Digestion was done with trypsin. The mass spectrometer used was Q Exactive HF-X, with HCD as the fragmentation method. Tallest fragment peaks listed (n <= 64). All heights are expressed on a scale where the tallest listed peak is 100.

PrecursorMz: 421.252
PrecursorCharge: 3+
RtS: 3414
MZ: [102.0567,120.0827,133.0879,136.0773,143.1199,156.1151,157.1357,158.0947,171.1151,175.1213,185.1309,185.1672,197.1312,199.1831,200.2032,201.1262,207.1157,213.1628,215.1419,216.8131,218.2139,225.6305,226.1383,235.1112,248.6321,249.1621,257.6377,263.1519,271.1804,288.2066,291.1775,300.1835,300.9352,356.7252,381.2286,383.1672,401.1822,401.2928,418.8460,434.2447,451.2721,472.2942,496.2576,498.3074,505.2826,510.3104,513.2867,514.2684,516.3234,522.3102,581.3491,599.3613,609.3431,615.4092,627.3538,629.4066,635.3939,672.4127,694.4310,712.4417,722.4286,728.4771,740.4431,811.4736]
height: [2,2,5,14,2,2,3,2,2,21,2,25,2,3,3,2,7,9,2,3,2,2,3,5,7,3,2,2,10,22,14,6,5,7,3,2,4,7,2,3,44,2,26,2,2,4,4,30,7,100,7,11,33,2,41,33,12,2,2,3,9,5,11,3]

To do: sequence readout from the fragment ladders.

At charge 3+, a precursor m/z of 421.252 gives a neutral mass of 1260.734 Da.

From the C-terminus, the y series, with water plus one proton (19.018) as its origin:
y1 175.1213: +156.1035 = R
y2 288.2066: +113.0853 = L/I
y3 451.2721: +163.0655 = Y
y4 522.3102: +71.0381 = A
y5 635.3939: +113.0837 = L/I
Delta mass, final y ion to intact peptide (MH+): 626.35 = a gap (residues unknown)

b ladder from the N-terminus, baseline proton = 1.007:
b? 514.2684: +513.2611 = a gap (residues unknown)
b? 627.3538: +113.0854 = L/I
b? 740.4431: +113.0893 = L/I
b? 811.4736: +71.0305 = A
Gap between the last b ion and the whole peptide (MH+, less water): 432.26 = a gap (residues unknown)

Putting the steps together: (513.2611 Da)LLAYLR. This is not a full sequence. Each L may be isoleucine.

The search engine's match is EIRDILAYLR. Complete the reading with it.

- EIRD: calculated 513.255, observed 513.2611
The whole peptide comes to 1260.719 Da, against 1260.734 measured.

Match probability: 99%
Peak assignments:
mz,ion
102.0567,a(1)
136.0773,Y immonium
157.1357,internal-LA-CO
158.0947,y(1)-NH3
175.1213,y(1)
185.1309,internal-LA
207.1157,internal-AY-CO
215.1419,a(2)
226.1383,y(3)^2+
235.1112,internal-AY
248.6321,b(4)-H2O^2+
257.6377,b(4)^2+
271.1804,y(2)-NH3
288.2066,y(2)
381.2286,b(3)-H2O
434.2447,y(3)-NH3
451.2721,y(3)
496.2576,b(4)-H2O
498.3074,internal-IRDI
505.2826,y(4)-NH3
510.3104,y(8)^2+
514.2684,b(4)
522.3102,y(4)
599.3613,a(5)
609.3431,b(5)-H2O
627.3538,b(5)
635.3939,y(5)
712.4417,a(6)
722.4286,b(6)-H2O
740.4431,b(6)
811.4736,b(7)